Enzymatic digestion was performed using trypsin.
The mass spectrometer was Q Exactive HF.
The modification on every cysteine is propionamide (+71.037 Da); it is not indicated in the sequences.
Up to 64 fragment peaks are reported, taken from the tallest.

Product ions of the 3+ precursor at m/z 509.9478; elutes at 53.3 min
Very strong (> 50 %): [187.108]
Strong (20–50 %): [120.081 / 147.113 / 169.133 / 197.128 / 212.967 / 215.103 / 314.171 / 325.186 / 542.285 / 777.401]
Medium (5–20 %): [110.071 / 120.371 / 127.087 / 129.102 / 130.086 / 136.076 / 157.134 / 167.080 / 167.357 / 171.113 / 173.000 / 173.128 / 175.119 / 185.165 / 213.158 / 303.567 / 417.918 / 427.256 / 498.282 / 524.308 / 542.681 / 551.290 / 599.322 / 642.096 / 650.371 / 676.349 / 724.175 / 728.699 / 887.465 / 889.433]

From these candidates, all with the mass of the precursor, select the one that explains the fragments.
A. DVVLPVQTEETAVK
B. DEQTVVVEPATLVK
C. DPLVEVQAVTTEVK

It is A, DVVLPVQTEETAVK.

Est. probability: 0.99
Peak identities:
129.10  y1-H2O
130.09  y1-NH3
147.11  y1
169.13  internal-PV-CO
171.11  internal-AV
185.17  internal-VL-CO
187.11  a2
197.13  internal-PV
213.16  internal-VL
215.10  b2
314.17  b3
325.19  internal-PVQ
427.26  b4
524.31  b5
542.29  y10-H2O^2+
551.29  y10^2+
599.32  y11-NH3^2+
676.35  y6
777.40  y7